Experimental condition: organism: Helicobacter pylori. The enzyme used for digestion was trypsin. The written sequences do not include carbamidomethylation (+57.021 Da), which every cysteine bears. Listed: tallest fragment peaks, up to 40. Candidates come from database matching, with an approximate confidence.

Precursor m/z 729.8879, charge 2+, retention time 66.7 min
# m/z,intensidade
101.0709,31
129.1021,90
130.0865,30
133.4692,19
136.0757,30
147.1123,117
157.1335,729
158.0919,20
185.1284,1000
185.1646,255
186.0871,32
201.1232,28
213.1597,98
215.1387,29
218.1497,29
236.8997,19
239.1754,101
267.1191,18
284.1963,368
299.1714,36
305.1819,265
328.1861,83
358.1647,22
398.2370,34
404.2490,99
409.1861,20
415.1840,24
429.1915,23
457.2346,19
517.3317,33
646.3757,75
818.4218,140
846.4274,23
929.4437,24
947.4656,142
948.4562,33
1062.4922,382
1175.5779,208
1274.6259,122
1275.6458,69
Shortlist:
1. AIVLDEGDELVSAK | almost certain, 99%
Molecular formula: C63H107N15O24; Calculated mass: 1457.7613 Da; Backbone bonds with an ion: 11 of 13; Protein's organism: Helicobacter pylori; Neutral mass: 1457.761 Da; Residues the ladder does not order: A1-I2, G7-D8
Peak assignments: y1-H2O (129.10); y1-NH3 (130.09); y1 (147.11); a2 (157.13); b2 (185.13); IV-CO internal (185.16); y2-NH3 (201.12); IV internal (213.16); y2 (218.15); b3 (284.20); y3 (305.18); VLD internal (328.19); LDE internal (358.16); y4 (404.25); LDEG internal (415.18); VLDE internal (457.23); y5 (517.33); y6 (646.38); y8 (818.42); y9 (947.47); y9 isotope (948.46); y10 (1062.49); y11 (1175.58)